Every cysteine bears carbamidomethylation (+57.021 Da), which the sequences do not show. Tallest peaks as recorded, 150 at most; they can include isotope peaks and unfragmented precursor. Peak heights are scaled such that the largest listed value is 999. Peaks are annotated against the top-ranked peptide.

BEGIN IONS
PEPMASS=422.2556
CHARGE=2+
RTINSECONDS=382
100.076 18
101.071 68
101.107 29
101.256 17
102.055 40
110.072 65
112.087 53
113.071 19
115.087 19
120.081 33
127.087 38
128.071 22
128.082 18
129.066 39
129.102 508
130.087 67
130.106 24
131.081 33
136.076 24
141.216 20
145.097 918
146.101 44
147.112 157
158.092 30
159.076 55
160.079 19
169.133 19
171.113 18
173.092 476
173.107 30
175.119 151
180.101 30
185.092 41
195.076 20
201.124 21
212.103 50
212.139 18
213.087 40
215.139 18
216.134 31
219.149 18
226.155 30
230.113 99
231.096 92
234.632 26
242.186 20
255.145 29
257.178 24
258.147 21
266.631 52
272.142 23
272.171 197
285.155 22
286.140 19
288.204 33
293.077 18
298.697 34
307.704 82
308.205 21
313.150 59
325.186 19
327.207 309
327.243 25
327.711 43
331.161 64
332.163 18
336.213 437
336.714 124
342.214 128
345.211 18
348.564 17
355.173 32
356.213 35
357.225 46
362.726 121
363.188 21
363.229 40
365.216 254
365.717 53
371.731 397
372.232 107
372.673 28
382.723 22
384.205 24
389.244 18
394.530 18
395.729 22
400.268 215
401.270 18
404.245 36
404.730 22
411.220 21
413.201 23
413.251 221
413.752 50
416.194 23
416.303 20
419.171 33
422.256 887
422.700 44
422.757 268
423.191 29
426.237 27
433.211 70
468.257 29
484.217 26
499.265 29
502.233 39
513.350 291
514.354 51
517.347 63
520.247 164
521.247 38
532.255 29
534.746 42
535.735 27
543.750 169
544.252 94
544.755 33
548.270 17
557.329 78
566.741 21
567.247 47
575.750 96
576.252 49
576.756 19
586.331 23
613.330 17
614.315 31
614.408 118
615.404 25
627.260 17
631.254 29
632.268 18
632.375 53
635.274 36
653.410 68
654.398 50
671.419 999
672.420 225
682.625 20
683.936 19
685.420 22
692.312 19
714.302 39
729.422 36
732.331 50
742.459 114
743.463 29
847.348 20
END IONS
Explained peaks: y1 +R = 175.12, y2 +P = 272.17, y3 +K = 400.27, y4 +L = 513.35, y4(2+) = 257.18, y5(2+) +T = 307.70, y6 +G = 671.42, y6(2+) = 336.21, y7 +A = 742.46, y7(2+) = 371.73, b2 +TA = 173.09, b3 +G = 230.11, b4 +T = 331.16, y1-17 = 158.09, y2-17 = 255.15, y5-18(2+) = 298.70, y6-18 = 653.41, y6-17 = 654.40, y6-18(2+) = 327.21, y7-18(2+) = 362.73, b3-18 = 212.10, b4-18 = 313.15, b5-18 = 426.24, a2 = 145.10, prec-18(2+) = 413.25, prec(2+) = 422.26, AG-28 internal = 101.07, AG internal = 129.07, GT-28 internal = 131.08, GT internal = 159.08, TL internal = 215.14, KP internal = 226.16, LK internal = 242.19, Imm-K = 101.11, Imm-R-17 = 112.09, a2 iso1 = 146.10, y5(2+) iso1 = 308.21, y6-18(2+) iso1 = 327.71, b4 iso1 = 332.16, y6(2+) iso1 = 336.71, y7-18(2+) iso1 = 363.23, y7(2+) iso1 = 372.23, y3 iso1 = 401.27, prec-18(2+) iso1 = 413.75, prec(2+) iso1 = 422.76, y4 iso1 = 514.35, y6 iso1 = 672.42, y7 iso1 = 743.46
Assignment: TAGTLKPR (secure)
Modified residues: none
Elemental formula: C36H66N12O11
Monoisotopic mass: 842.4974 Da
Error: -0.9 ppm
Matched intensity: 63%
Residues whose order the peaks leave open: none

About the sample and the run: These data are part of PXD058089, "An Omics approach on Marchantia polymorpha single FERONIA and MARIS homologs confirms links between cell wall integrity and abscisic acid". In terms of species, the sample is from Marchantia polymorpha. Conditions of this sample: run type: fraction series; material: thallus with rhizoids; pooled conditions: Tak-1, Tak-2, Mpfer-1, Mpmri-1; extract: strong cation exchange fractionation; fraction: SCX fraction 8. Digestion protease: trypsin. How were the spectra acquired? On Q Exactive Plus, using HCD.